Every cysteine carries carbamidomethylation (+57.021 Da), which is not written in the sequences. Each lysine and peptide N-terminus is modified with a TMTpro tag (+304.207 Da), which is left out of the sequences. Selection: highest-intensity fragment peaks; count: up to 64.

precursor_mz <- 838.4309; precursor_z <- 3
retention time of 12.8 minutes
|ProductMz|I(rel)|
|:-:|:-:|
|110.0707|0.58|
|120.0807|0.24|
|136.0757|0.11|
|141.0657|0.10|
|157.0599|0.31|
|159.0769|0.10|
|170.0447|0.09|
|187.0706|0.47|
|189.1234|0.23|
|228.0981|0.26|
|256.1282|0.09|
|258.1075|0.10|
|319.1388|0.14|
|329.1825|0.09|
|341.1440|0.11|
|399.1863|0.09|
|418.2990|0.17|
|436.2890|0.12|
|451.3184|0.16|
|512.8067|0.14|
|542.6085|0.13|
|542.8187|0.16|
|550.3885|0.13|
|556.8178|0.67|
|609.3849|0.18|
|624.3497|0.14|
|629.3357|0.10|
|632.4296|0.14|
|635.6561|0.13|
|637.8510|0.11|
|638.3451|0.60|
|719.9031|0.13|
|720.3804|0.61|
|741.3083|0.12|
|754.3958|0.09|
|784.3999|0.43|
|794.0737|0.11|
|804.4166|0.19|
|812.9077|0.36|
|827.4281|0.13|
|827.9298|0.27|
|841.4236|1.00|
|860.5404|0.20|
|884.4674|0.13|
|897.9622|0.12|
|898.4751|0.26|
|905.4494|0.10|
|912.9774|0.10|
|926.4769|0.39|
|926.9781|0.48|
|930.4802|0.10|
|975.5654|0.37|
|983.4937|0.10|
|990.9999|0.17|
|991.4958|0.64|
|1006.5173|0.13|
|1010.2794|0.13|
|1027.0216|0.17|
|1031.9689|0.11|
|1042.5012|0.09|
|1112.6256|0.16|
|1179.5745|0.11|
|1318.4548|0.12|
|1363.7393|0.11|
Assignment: ILTVEDHYYEGGIGEAVSSAV
Estimated confidence: 99%
Lower-ranked matches: n/a
Chemical formula: C106[13C]7H174N24[15N]2O38
Calculated monoisotopic mass: 2512.2658 Da
Cleavages seen: 13 of 20
From protein: Transketolase (TKT, P29401)
Protein's organism: Homo sapiens
Peptide ends: one end was not made by the enzyme
Order not shown by the fragments: L2-T3, V4-E5, Y9-E10, A16-S19, A20-V21
Peak labels: 841.42: b12²⁺; 556.82: b7²⁺; 638.35: b8²⁺; 110.07: imm H; 926.98: b14²⁺ 13C; 187.07: internal EG; 784.40: b10²⁺; 926.48: b14²⁺; 975.57: b6; 812.91: b11²⁺; 189.12: y2; 860.54: b5; 418.30: b1; 991.00: b15²⁺; 1112.63: b7; 632.43: b3; 897.96: b13²⁺; 136.08: imm Y; 629.34: b8-H2O²⁺; 258.11: internal GEA; 141.07: internal SA-H2O; 159.08: internal SA

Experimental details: Species of origin: Homo sapiens. The sample: run type: fraction series; material: spinal cord tissue; extract: high-pH reversed-phase peptide fraction; fraction: 62. Digestion of the proteins employed trypsin. The instrument in this experiment was Orbitrap Astral; ions were fragmented by HCD.